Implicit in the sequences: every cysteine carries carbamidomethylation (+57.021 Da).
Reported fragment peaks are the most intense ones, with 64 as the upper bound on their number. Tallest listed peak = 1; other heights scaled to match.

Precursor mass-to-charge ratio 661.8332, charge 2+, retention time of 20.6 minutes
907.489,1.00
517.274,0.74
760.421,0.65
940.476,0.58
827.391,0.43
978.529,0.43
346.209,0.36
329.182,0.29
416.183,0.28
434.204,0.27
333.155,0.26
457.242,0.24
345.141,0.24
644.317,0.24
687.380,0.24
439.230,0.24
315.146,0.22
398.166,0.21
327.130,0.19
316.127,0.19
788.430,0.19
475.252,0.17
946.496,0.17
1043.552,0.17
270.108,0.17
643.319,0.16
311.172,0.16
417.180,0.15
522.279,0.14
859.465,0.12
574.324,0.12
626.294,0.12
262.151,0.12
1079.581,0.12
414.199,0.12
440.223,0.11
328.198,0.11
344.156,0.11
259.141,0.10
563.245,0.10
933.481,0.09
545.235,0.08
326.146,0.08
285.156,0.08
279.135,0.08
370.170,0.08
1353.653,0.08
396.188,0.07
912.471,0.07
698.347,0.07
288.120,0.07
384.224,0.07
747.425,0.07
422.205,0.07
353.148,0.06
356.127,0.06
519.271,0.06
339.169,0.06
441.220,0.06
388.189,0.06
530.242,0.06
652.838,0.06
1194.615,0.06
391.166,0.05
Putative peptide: GADTAFVSVEGAAK
Conf.: 99%
Elemental formula: C57H91N15O21; Bond coverage: 7 of 13; Residues whose order the peaks leave open: G1-D3, V7-S8, G11-K14
Matched peaks:
907.489: y(9)
760.421: y(8)
978.529: y(10)
346.209: y(4)
329.182: y(4)-17
416.183: b(5)
457.242: y(5)-18
345.141: b(4)
398.166: b(5)-18
327.130: b(4)-18
475.252: y(5)
270.108: int ADT-18
574.324: y(6)
1079.581: y(11)
328.198: y(4)-18
563.245: b(6)
545.235: b(6)-18
288.120: int ADT

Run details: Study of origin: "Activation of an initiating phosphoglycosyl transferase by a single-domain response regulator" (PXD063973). The biological material was derived from Myxococcus xanthus DK 1622. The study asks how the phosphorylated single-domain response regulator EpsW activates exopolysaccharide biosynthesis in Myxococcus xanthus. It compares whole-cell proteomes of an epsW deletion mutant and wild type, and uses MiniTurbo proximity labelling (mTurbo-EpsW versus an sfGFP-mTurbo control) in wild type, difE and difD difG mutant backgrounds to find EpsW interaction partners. Sample details: strain: DK1622 background; material: cells. Cleaved with trypsin. The spectra come from Orbitrap Exploris 480, and fragmentation was by HCD.